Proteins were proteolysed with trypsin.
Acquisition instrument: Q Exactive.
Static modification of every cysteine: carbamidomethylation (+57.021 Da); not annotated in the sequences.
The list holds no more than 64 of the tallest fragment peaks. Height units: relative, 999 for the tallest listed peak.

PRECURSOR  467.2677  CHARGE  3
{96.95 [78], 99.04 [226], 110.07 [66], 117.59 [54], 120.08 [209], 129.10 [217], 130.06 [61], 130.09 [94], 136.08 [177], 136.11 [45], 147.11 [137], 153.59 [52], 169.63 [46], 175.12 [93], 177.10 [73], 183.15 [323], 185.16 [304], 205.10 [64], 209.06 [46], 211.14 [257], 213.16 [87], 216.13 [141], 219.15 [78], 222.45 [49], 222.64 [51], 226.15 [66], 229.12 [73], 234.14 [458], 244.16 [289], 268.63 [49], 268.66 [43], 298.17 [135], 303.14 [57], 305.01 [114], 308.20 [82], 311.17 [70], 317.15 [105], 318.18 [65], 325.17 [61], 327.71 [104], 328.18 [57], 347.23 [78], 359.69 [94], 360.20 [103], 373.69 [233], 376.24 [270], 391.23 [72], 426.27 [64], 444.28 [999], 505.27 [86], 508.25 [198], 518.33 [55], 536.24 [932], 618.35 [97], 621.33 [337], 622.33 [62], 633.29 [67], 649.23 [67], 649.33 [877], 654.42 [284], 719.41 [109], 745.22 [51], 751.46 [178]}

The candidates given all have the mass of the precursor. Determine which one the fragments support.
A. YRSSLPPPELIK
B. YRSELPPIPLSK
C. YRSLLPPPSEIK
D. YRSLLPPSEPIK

Choice B (YRSELPPIPLSK). The matched b and y ions number 1 for A, 14 for B, 1 for C and 1 for D.

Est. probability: 99%
Assigned peaks: 147.11 is y1; 234.14 is y2; 347.23 is y3; 444.28 is y4; 222.64 is y4^2+; 654.42 is y6; 327.71 is y6^2+; 751.46 is y7; 376.24 is y7^2+; 536.24 is b4; 268.63 is b4^2+; 649.33 is b5; 325.17 is b5^2+; 373.69 is b6^2+; 129.10 is y1-H2O; 130.09 is y1-NH3; 216.13 is y2-H2O; 426.27 is y4-H2O; 303.14 is b2-NH3; 508.25 is a4; 621.33 is a5; 183.15 is int. LP-CO; 211.14 is int. LP; 298.17 is int. PLS; 308.20 is int. LPP; 518.33 is int. PPIPL; 136.08 is immonium Y